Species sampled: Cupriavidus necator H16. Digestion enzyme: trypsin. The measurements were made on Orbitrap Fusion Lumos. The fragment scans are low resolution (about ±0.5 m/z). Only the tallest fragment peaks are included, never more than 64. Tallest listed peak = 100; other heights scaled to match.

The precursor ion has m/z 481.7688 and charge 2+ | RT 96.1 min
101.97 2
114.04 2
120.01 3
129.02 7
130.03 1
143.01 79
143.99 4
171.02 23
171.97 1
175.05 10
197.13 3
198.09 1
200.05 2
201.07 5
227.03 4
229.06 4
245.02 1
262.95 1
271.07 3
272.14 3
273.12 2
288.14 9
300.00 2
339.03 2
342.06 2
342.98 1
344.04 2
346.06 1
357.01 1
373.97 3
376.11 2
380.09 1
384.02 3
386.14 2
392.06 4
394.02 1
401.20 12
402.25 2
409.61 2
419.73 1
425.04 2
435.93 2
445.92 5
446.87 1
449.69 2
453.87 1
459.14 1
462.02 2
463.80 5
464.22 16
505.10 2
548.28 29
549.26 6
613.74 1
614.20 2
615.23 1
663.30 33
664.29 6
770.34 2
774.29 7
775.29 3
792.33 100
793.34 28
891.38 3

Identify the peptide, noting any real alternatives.
1) AVEDFLIR (high)

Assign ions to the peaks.
y1 175.05, y2 288.14, y3 401.20, y4 548.28, y5 663.30, y6 792.33, y7 891.38, b2 171.02, y2-NH3 271.07, y6-H2O 774.29, a2 143.01, a3 272.14, immonium F 120.01, y3 isotope 402.25, y4 isotope 549.26, y5 isotope 664.29, y6 isotope 793.34

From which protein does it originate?
H-NS histone family protein (H16_B0227, Q0K4P6), residues 95 to 102.

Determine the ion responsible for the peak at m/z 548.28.
Peak m/z 548.28 -> y4: the last 4 residues (FLIR), charge 1+.